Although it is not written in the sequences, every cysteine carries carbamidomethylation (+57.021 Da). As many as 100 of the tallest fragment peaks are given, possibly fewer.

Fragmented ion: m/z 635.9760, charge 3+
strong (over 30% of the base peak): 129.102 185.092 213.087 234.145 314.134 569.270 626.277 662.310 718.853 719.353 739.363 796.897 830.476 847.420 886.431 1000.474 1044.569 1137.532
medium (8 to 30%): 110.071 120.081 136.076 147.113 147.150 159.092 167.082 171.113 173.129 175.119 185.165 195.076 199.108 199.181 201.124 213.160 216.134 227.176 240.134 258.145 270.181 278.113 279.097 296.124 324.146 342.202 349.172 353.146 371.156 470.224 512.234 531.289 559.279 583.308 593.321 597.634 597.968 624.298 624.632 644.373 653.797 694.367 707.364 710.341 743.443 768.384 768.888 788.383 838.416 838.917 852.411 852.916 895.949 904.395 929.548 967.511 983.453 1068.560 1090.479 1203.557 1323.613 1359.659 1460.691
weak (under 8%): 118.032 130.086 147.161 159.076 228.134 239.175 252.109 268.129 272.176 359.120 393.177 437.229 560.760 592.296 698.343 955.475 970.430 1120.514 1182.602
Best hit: DPTGVLWHNFLNYDSK
Chance of being right: 99%
Not ruled out: -
Molecular formula: C88H124N22O26
Calculated mass: 1904.9057 Da
Precursor mass error: +0.2 ppm
Explained intensity: 76%
Bonds covered: 15 of 15
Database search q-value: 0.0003
From protein: Ubiquitin carboxyl-terminal hydrolase 15 (UBP15, P50101)
Protein positions: 184-199
Species: Saccharomyces cerevisiae
Residues whose order the peaks leave open: none
Assignments: 110.071 [imm(H)], 120.081 [imm(F)], 129.102 [y1-H2O], 130.086 [y1-NH3], 136.076 [imm(Y)], 147.113 [y1], 159.076 [internal TG], 159.092 [imm(W)], 171.113 [internal PT-CO], 185.092 [a2], 185.165 [internal VL-CO], 195.076 [b2-H2O], 199.108 [internal PT], 213.087 [b2], 213.160 [internal VL], 216.134 [y2-H2O], 228.134 [internal LN], 234.145 [y2], 240.134 [internal TGV-H2O], 252.109 [internal HN], 258.145 [internal TGV], 270.181 [internal GVL], 278.113 [internal NY], 279.097 [internal YD], 296.124 [b3-H2O], 314.134 [b3], 324.146 [internal WH], 349.172 [y3], 353.146 [b4-H2O], 371.156 [b4], 437.229 [internal LWH], 470.224 [b5], 512.234 [y4], 560.760 [y9-NH3²⁺], 569.270 [y9²⁺], 583.308 [b6], 597.634 [y15³⁺], 597.968 [y15³⁺ iso1], 626.277 [y5], 653.797 [y10-NH3²⁺], 662.310 [y10²⁺], 710.341 [y11-NH3²⁺], 718.853 [y11²⁺], 719.353 [y11²⁺ iso1], 739.363 [y6], 768.384 [y12²⁺], 768.888 [y12²⁺ iso1], 788.383 [y13-NH3²⁺], 796.897 [y13²⁺], 838.416 [y14-H2O²⁺], 838.917 [y14-H2O²⁺ iso1], 847.420 [y14²⁺], 886.431 [y7], 895.949 [y15²⁺], 983.453 [y8-NH3], 1000.474 [y8], 1120.514 [y9-NH3], 1137.532 [y9], 1323.613 [y10]

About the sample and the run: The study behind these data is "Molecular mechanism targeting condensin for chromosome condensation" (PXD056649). This one is from Saccharomyces cerevisiae. The protease used was trypsin. The mass spectrometer was Orbitrap Fusion Lumos.